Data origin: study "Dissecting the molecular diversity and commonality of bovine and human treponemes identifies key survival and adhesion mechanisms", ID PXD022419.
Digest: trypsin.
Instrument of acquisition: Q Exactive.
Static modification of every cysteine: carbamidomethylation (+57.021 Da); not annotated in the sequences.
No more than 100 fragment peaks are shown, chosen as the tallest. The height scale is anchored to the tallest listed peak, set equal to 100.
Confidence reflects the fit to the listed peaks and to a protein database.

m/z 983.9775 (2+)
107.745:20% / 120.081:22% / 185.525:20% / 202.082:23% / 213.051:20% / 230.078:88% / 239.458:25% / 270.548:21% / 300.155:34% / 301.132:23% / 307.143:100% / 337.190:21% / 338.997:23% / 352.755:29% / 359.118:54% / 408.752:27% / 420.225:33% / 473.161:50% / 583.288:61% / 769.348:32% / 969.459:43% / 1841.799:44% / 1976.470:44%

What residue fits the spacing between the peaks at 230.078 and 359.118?
The residue matching the gap of 129.040 is glutamate (E), residue mass 129.043.

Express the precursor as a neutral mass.
1965.940 Da. Working: subtract the proton mass 1.00728 from the m/z, then multiply by 2.

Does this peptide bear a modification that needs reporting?
Negative.

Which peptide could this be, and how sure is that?
NDENIDALISLADYLCK
P(correct): 99%
Also possible: none in contention

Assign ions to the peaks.
y(2)	307.143
b(2)	230.078
y(4)	583.288
b(3)	359.118
b(4)	473.161
y(8)	969.459
internal IDA	300.155
y(3)	420.225
y(6)	769.348
a(2)	202.082
b(2)-NH3	213.051